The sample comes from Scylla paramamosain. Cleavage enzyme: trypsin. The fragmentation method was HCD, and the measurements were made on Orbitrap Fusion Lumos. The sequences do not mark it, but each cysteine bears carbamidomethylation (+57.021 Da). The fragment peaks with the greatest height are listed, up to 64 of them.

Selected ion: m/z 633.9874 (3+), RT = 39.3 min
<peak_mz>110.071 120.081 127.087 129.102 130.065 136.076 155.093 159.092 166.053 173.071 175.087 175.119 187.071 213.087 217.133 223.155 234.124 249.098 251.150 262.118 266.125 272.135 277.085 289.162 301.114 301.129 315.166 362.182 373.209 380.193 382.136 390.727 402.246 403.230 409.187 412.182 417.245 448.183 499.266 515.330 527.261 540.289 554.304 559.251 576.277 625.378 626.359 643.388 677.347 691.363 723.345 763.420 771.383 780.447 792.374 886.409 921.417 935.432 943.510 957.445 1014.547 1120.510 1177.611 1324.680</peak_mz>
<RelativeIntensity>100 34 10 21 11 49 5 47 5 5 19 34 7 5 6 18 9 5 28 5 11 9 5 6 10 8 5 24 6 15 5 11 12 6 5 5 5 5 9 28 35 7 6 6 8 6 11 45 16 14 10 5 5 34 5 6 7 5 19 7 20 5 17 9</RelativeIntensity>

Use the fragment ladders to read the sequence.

Given a precursor m/z of 633.9874 and a charge of 3+, the neutral mass equals 1898.940 Da.

y series from the C-terminal end, starting value H2O + H+ (19.018):
y1 175.119: +156.101 = R
y2 289.162: +114.043 = N
y3 402.246: +113.084 = L/I
y4 515.330: +113.084 = L/I
y5 643.388: +128.058 = Q
y6 780.447: +137.059 = H
y7 943.510: +163.063 = Y
y8 1014.547: +71.037 = A
y9 1177.611: +163.064 = Y
y10 1324.680: +147.069 = F
From the last y ion to the whole peptide (MH+): 575.27 = a gap that this step does not resolve

The b ions, taken from the N-terminus, build up from a proton (1.007):
b 315.166: +314.159 = a gap, perhaps K + W
b 576.277: +261.111 = a gap, perhaps F + N
b 723.345: +147.068 = F
b 886.409: +163.064 = Y
b 957.445: +71.036 = A
b 1120.510: +163.065 = Y

Combined: (314.159 Da)(261.111 Da)FYAYHQLLNR. These steps give only the mass of each gap. Read L as L or I.

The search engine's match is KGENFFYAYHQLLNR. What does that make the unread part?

KGE accounts for the 314.159 gap (calc. 314.159).
NF accounts for the 261.111 gap (calc. 261.111).
Its calculated mass is 1898.943 Da, and the precursor gives 1898.940.

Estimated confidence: firm, 99%
What each peak is: 175.119 y1+; 289.162 y2+; 402.246 y3+; 515.330 y4+; 643.388 y5+; 780.447 y6+; 390.727 y6++; 943.510 y7+; 1014.547 y8+; 1177.611 y9+; 1324.680 y10+; 315.166 b3+; 576.277 b5+; 723.345 b6+; 886.409 b7+; 957.445 b8+; 1120.510 b9+; 272.135 y2-NH3+; 626.359 y5-NH3+; 763.420 y6-NH3+; 499.266 y8-NH3++; 412.182 b4-NH3+; 559.251 b5-NH3+; 187.071 GE internal; 234.124 NF-CO internal; 262.118 NF internal; 266.125 HQ internal; 301.114 GEN internal; 301.129 YH internal; 409.187 NFF internal; 448.183 GENF internal; 110.071 immonium H; 120.081 immonium F; 136.076 immonium Y